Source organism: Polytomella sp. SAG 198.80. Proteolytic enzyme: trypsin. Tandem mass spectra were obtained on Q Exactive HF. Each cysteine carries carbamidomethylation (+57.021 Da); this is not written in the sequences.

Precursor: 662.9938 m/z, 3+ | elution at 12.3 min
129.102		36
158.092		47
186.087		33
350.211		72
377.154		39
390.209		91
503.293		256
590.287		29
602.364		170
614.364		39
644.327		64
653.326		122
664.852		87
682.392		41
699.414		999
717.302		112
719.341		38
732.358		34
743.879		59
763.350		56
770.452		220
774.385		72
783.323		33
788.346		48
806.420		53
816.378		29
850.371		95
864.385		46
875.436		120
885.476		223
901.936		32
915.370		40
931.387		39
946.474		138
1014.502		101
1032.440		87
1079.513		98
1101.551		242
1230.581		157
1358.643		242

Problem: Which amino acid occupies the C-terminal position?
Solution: R = arginine.

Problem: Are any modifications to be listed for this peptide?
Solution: No, nothing to report.

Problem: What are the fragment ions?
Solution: 158.092 a2, 186.087 b2, 350.211 y6^2, 390.209 y3, 503.293 y4, 602.364 y5, 682.392 y6-NH3, 699.414 y6, 743.879 y13^2, 770.452 y7, 885.476 y8, 1101.551 y10, 1358.643 y12

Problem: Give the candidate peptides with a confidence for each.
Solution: NATDVKQESEDAPVISQR - confident, 99%

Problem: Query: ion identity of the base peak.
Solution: The signal at m/z 699.414 is annotated y6: the last 6 residues (PVISQR), charge 1+.

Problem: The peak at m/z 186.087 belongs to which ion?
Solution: m/z: 186.087 | Ion: b2 | Description: the first 2 residues (NA), charge 1+

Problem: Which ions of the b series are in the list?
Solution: b2.

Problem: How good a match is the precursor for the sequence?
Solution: Computed m/z 662.9957, giving -2.9 ppm error.